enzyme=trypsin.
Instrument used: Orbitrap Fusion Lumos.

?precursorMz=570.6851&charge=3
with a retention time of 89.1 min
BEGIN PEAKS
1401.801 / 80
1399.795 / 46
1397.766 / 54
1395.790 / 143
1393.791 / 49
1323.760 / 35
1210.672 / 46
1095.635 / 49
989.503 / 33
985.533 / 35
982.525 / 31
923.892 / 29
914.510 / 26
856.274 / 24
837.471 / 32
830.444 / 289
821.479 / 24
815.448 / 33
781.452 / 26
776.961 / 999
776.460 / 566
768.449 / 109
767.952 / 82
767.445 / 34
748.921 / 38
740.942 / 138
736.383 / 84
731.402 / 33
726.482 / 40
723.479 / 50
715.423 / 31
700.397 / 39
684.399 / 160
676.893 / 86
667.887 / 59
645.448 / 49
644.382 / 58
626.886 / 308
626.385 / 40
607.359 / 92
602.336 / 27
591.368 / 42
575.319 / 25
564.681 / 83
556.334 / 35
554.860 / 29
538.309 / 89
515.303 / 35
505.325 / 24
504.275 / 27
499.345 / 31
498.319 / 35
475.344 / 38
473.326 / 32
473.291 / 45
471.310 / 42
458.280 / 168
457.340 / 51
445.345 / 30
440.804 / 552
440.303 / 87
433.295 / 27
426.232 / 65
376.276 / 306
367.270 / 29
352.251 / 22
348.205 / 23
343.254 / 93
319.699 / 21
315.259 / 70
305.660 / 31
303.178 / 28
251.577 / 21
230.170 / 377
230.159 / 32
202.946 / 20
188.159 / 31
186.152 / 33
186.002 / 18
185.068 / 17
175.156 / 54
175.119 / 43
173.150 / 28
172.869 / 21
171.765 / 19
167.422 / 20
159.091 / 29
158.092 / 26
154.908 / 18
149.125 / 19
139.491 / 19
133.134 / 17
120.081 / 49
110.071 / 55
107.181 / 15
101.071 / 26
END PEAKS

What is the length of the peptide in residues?
It contains 9 residues.

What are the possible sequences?
(+229.16)-LDGSLDFK(+229.16)K(+229.16)
Conf.: secure

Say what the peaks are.
440.804 y3++ | 230.170 tag ion | 626.886 y7++ | 376.276 y1+ | 830.444 b6+ | 458.280 b2+ | 684.399 y8++ | 343.254 b1+ | 564.681 precursor-H2O+++ | 315.259 a1+ | 667.887 b8++ | 120.081 Imm-F | 498.319 y4++ | 515.303 b3+ | 715.423 b5+ | 554.860 y5++ | 367.270 y2++ | 602.336 b4+